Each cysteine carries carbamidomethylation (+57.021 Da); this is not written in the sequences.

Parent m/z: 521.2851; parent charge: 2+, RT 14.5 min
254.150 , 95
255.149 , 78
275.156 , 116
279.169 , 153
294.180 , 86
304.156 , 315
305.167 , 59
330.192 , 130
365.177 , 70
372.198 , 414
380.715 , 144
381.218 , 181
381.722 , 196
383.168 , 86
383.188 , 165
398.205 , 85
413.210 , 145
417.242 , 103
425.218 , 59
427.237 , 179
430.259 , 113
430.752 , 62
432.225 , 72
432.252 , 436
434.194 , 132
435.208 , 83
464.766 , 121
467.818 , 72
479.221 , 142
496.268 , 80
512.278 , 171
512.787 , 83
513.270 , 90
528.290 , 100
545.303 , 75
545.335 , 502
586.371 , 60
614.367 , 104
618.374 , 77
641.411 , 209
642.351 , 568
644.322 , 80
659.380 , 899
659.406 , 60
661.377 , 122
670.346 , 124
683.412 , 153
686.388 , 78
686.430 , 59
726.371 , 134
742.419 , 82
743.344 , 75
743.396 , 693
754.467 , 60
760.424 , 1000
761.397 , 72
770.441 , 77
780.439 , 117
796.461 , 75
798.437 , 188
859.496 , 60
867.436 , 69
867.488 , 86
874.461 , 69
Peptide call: (pyro)-QAVTNLKER
Estimated confidence: very high, 99%
Other contenders: -
Mass error: -5.6 ppm | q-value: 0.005 | Observed mass: 1040.556 Da | Residues the ladder does not order: Q1-A2, E8-R9
Ion assignments: 304.156 is y2 +ER | 432.252 is y3 +K | 545.335 is y4 +L | 659.380 is y5 +N | 330.192 is y5++ | 760.424 is y6 +T | 380.715 is y6++ | 859.496 is y7 +V | 383.188 is b4 | 642.351 is y5-NH3 | 742.419 is y6-H2O | 743.396 is y6-NH3 | 372.198 is y6-NH3++ | 365.177 is b4-H2O | 479.221 is b5-H2O | 425.218 is b8-H2O++ | 254.150 is a3 | 512.278 is p-H2O++

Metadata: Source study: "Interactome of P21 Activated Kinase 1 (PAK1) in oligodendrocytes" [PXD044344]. Material from Rattus norvegicus was analysed. The sample: material: primary oligodendrocyte culture cells; treatment: anti-PAK1 immunoprecipitation; time: 4 days in vitro; extract: PAK1 immunoprecipitate, in-gel trypsin digest. Digestion of the proteins employed trypsin. The experiment used timsTOF Pro as its mass spectrometer.